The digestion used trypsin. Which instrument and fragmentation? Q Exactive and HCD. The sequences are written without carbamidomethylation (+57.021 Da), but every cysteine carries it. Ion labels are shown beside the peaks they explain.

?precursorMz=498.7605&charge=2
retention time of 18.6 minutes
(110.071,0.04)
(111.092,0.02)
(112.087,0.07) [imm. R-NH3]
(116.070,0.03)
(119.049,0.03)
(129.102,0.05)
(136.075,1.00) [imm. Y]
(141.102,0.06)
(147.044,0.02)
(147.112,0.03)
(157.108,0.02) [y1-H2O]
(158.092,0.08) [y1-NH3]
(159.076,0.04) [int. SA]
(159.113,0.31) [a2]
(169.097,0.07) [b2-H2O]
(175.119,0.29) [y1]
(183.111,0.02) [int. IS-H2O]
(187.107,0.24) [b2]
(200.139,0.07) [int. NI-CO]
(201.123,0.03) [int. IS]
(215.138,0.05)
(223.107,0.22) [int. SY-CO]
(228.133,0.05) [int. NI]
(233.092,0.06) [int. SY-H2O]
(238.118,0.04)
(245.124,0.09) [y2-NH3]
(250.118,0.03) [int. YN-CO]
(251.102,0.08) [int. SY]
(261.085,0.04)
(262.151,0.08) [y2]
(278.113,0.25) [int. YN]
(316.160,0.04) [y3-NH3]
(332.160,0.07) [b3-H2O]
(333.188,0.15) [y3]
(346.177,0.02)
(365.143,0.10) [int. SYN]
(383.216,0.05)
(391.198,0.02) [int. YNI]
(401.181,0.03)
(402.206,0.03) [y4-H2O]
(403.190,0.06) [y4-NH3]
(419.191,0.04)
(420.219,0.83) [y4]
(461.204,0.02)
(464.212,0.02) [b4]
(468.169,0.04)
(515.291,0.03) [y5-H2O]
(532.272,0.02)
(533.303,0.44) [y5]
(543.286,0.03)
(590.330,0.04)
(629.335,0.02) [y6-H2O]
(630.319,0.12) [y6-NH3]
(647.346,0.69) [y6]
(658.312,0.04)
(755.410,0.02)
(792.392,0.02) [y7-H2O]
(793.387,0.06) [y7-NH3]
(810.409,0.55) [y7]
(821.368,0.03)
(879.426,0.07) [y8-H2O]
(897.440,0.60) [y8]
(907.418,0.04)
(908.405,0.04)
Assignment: VSYNISASR (prob. 0.99)
Mass error: +2.8 ppm; Order taken from the database: none